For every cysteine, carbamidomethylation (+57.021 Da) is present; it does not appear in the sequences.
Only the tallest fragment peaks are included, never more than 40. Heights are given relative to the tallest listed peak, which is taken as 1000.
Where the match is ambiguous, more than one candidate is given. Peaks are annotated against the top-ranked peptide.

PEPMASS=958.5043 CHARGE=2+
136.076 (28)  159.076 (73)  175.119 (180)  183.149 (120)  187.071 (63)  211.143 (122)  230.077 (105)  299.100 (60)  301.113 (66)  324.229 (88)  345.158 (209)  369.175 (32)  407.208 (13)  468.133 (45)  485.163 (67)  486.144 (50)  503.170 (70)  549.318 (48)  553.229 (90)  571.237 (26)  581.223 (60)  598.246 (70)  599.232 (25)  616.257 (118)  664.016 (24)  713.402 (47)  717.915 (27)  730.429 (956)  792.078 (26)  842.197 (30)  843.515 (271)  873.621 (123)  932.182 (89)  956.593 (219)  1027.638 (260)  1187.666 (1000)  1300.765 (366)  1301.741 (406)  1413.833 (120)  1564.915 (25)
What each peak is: 175.119 y1, 407.208 y3, 730.429 y6, 843.515 y7, 956.593 y8, 1027.638 y9, 1187.666 y10, 1300.765 y11, 1413.833 y12, 187.071 b2, 301.113 b3, 503.170 b5, 616.257 b6, 713.402 y6-NH3, 485.163 b5-H2O, 486.144 b5-NH3, 598.246 b6-H2O, 599.232 b6-NH3, 159.076 a2, 183.149 int IP-CO, 211.143 int IP, 230.077 int ND, 324.229 int LIP, 345.158 int ICA
Ranked matches:
#1 DANDSLICALIPLLMTR | confident, 99%
Modified residues: only the fixed ones; Molecular formula: C82H142N22O26S2; Explained intensity: 80%; Bonds covered: 11 of 16; Order taken from the database: D1-A2, D4-S5, P12-L14, M15-T16

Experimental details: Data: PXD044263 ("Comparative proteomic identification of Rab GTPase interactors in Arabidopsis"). Sample origin: Arabidopsis thaliana. Experimental condition: strain: Col-0; material: roots; treatment: naphthyl acetic acid; dose: 5 µM; time: 3 days after treatment (17 days growth); medium: 0.3x Murashige and Skoog, 1% sucrose, liquid; extract: anti-GFP co-immunoprecipitation of crosslinked microsomes. The sample was digested using trypsin. These spectra were measured on Q Exactive.